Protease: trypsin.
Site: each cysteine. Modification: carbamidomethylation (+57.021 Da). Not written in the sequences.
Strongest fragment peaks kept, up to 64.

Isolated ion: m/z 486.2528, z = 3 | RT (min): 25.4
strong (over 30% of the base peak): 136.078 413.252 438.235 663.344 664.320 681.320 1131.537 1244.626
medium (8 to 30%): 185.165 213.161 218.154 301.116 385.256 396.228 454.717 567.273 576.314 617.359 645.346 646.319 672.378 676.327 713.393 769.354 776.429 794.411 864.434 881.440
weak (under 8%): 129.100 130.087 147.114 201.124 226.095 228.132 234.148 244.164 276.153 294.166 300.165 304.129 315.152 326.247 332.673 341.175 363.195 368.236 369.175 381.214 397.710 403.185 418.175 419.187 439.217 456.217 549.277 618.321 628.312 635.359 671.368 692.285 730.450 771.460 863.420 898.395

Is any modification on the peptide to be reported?
No, none to report.

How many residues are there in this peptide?
Number of residues: 13.

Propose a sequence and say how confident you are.
KGNIYSLNEGYAK
Assignment confidence: 99%

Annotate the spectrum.
147.114 = y1, 218.154 = y2, 381.214 = y3, 438.235 = y4, 567.273 = y5, 681.320 = y6, 794.411 = y7, 397.710 = y7^2, 881.440 = y8, 300.165 = b3, 413.252 = b4, 576.314 = b5, 663.344 = b6, 776.429 = b7, 130.087 = y1-NH3, 201.124 = y2-NH3, 549.277 = y5-H2O, 863.420 = y8-H2O, 396.228 = b4-NH3, 645.346 = b6-H2O, 646.319 = b6-NH3, 385.256 = a4, 301.116 = internal NEG, 136.078 = Imm-Y

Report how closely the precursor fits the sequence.
Taking 486.2525 as the calculated m/z, the error equals +0.5 ppm.